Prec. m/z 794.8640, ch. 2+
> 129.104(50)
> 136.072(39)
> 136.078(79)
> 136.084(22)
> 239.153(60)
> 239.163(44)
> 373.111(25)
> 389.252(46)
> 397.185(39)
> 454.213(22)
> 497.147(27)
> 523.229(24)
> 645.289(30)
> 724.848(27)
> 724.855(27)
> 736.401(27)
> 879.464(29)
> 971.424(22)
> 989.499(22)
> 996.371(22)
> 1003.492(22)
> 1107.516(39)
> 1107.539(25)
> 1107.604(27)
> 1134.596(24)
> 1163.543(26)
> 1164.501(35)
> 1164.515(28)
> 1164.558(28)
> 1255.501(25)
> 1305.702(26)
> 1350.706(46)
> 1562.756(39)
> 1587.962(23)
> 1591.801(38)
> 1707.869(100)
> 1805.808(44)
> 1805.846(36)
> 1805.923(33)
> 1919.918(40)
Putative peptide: GGFYGGCNEALMKLE
Chance of being right: 0.60
Runners-up: other (0.40)
Peaks accounted for: 136.078 [Imm-Y], 389.252 [y3], 1107.516 [y10], 1164.558 [y11]

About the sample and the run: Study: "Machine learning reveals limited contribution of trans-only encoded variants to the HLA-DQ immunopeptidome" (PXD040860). organism=Homo sapiens. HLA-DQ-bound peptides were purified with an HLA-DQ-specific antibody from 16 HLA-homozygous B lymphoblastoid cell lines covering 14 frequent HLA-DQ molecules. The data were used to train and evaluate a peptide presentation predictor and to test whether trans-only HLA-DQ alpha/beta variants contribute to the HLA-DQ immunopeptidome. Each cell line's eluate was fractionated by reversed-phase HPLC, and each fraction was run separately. Experimental condition: run type: fraction series; strain: IHW09063; material: HLA-homozygous B lymphoblastoid cells; medium: RPMI with 15% fetal bovine serum and sodium pyruvate; extract: HLA-DQ-bound peptides (SPVL3 antibody affinity eluate); fraction: RP-HPLC fraction 23. The peptides under study were measured in the absence of a protease digestion step. What were the spectra measured on? TripleTOF 5600.